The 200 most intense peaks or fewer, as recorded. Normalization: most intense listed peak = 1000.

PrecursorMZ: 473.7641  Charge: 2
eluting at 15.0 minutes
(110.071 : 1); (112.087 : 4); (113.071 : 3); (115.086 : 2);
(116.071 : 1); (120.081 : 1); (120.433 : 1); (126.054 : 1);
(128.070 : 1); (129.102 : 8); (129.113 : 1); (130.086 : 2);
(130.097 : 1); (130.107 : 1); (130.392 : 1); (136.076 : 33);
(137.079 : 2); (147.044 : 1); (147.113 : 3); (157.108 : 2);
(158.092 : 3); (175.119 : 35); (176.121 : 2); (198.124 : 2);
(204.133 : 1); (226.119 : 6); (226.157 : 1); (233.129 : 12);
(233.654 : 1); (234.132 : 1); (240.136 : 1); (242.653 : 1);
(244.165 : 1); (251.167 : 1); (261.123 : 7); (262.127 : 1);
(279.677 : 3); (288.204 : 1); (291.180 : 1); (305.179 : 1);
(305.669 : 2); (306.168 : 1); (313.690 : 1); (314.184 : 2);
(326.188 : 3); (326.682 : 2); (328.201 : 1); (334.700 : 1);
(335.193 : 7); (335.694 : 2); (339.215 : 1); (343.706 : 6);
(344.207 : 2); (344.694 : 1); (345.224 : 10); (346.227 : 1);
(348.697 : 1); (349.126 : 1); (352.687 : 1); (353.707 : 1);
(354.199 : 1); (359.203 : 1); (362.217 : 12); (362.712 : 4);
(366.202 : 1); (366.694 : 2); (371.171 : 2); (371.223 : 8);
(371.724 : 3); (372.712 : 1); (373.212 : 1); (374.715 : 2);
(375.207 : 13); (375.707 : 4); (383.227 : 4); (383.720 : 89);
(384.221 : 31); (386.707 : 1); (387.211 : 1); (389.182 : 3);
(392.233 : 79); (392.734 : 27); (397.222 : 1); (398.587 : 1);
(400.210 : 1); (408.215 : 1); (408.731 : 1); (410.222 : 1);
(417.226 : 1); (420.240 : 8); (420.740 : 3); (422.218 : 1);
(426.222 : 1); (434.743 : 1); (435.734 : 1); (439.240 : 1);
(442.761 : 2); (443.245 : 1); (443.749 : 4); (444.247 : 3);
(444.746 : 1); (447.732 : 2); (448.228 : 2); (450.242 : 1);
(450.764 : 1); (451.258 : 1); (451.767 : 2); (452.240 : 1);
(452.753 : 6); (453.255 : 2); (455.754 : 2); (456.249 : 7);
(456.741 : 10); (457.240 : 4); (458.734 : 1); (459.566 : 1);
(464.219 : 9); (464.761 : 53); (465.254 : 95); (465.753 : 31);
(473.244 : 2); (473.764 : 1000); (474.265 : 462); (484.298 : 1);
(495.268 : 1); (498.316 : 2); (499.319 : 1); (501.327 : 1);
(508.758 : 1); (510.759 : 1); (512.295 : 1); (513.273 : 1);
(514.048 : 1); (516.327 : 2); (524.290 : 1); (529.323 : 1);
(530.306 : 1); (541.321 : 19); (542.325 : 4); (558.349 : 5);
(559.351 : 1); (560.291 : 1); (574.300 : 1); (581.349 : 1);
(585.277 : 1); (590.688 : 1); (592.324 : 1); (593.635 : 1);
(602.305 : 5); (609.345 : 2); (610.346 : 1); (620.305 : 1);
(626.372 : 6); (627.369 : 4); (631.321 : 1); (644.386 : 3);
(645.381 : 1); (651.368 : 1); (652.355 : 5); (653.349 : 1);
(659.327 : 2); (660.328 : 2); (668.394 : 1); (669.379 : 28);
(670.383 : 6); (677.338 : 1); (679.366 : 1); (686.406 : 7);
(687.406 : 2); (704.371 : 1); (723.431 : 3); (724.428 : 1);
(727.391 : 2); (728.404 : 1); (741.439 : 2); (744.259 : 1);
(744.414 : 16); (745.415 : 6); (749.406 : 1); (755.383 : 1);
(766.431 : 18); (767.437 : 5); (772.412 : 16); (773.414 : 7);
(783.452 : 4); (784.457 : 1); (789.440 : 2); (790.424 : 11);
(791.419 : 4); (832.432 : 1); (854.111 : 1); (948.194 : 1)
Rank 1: YPQGRGLR - very high, 99%
Calculated mass: 945.5144 Da; Precursor mass error: -0.8 ppm; Backbone bonds with an ion: 7 of 7; Stretches of unproven order: none
Fragment matches: 175.12: y1 +R | 288.20: y2 +L | 345.22: y3 +G | 501.33: y4 +R | 251.17: y4++ | 558.35: y5 +G | 279.68: y5++ | 686.41: y6 +Q | 343.71: y6++ | 783.45: y7 +P | 392.23: y7++ | 261.12: b2 +YP | 389.18: b3 +Q | 602.31: b5 +GR | 659.33: b6 +G | 772.41: b7 +L | 386.71: b7++ | 157.11: y1-H2O | 158.09: y1-NH3 | 328.20: y3-NH3 | 484.30: y4-NH3 | 242.65: y4-NH3++ | 541.32: y5-NH3 | 669.38: y6-NH3 | 335.19: y6-NH3++ | 766.43: y7-NH3 | 383.72: y7-NH3++ | 371.17: b3-H2O | 585.28: b5-NH3 | 755.38: b7-NH3 | 233.13: a2 | 744.41: a7 | 464.76: prec-H2O++ | 465.25: prec-NH3++ | 473.76: prec++ | 198.12: int. PQ-CO | 226.12: int. PQ | 439.24: int. PQGR | 609.35: int. PQGRGL | 112.09: immonium R-NH3 | 129.11: immonium R | 136.08: immonium Y | 137.08: immonium Y M+1 | 176.12: y1 M+1 | 234.13: a2 M+1 | 262.13: b2 M+1 | 335.69: y6-NH3++ M+1 | 344.21: y6++ M+1 | 346.23: y3 M+1 | 384.22: y7-NH3++ M+1 | 387.21: b7++ M+1 | 392.73: y7++ M+1 | 465.75: prec-NH3++ M+1 | 474.27: prec++ M+1 | 542.33: y5-NH3 M+1 | 559.35: y5 M+1 | 610.35: int. PQGRGL M+1 | 660.33: b6 M+1 | 670.38: y6-NH3 M+1 | 687.41: y6 M+1 | 745.42: a7 M+1 | 767.44: y7-NH3 M+1 | 773.41: b7 M+1 | 784.46: y7 M+1

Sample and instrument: Sample details: run type: standard. Fragmentation used: HCD. These are synthetic peptides, not a digest.